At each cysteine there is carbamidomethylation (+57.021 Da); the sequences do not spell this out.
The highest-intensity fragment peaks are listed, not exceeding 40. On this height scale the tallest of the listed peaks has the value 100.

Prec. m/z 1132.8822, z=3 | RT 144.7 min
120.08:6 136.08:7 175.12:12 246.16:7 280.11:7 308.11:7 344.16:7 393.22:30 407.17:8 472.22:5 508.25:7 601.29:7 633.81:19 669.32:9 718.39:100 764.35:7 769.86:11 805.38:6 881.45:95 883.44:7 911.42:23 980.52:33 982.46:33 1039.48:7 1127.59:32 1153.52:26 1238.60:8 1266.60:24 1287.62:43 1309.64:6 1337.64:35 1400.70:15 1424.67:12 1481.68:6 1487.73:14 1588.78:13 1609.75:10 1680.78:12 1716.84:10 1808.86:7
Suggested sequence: (pyro)-QFWRYFAGNLASGGAAGATSLCFVYPLDFAR
Probability: 99%
Other candidates: -
Elemental formula: C159H222N40O42S; Calculated monoisotopic mass: 3395.6186 Da; Explained intensity: 97%; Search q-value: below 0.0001
Assignments: 120.08 (Imm-F), 136.08 (Imm-Y), 175.12 (y1), 246.16 (y2), 280.11 (internal-CF-CO), 308.11 (internal-CF), 393.22 (y3), 407.17 (internal-CFV), 508.25 (y4), 601.29 (b4), 633.81 (b10++), 669.32 (b11++), 718.39 (y6), 764.35 (b5), 769.86 (b14++), 805.38 (b15++), 881.45 (y7), 911.42 (b6), 980.52 (y8), 982.46 (b7), 1039.48 (b8), 1127.59 (y9), 1153.52 (b9), 1238.60 (a10), 1266.60 (b10), 1287.62 (y10), 1309.64 (a11), 1337.64 (b11), 1400.70 (y11), 1424.67 (b12), 1481.68 (b13), 1487.73 (y12), 1588.78 (y13), 1609.75 (b15), 1680.78 (b16), 1716.84 (y15), 1808.86 (b18)

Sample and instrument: Sample source (organism): Mus musculus. Proteolysis was carried out with trypsin.